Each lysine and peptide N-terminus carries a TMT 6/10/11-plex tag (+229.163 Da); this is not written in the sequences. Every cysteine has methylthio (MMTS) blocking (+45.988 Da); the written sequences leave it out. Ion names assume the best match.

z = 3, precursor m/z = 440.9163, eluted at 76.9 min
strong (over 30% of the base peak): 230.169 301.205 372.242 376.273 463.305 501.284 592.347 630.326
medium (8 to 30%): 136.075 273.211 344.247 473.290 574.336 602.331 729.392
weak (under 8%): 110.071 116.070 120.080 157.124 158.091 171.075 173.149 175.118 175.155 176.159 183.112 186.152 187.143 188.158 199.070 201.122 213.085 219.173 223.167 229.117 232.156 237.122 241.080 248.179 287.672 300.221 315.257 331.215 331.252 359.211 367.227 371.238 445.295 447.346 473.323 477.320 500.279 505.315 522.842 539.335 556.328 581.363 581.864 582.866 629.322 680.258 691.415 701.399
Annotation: 201.122: int(EV-CO) | 229.117: int(EV) | 230.169: intact tag | 232.156: y(2)++ | 273.211: a(1) | 287.672: y(3)-H2O++ | 301.205: b(1) | 344.247: a(2) | 372.242: b(2) | 376.273: y(1) | 445.295: y(2)-H2O | 463.305: y(2) | 473.290: a(3) | 501.284: b(3) | 574.336: y(3)-H2O | 592.347: y(3) | 602.331: a(4) | 630.326: b(4) | 691.415: y(4) | 701.399: a(5) | 729.392: b(5)
Suggested sequence: AAEEVESK 0.99
Modified residues: only the fixed ones; Formula: C51[13C]8H99N11[15N]2O20; Calculated mass: 1319.7338 Da; Error: -5.1 ppm; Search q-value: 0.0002; Neutral mass: 1319.727 Da; Residues the ladder does not order: none

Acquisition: Species in the dataset: Mus musculus and Rattus norvegicus. For digestion, trypsin was used. The data come from Q Exactive HF.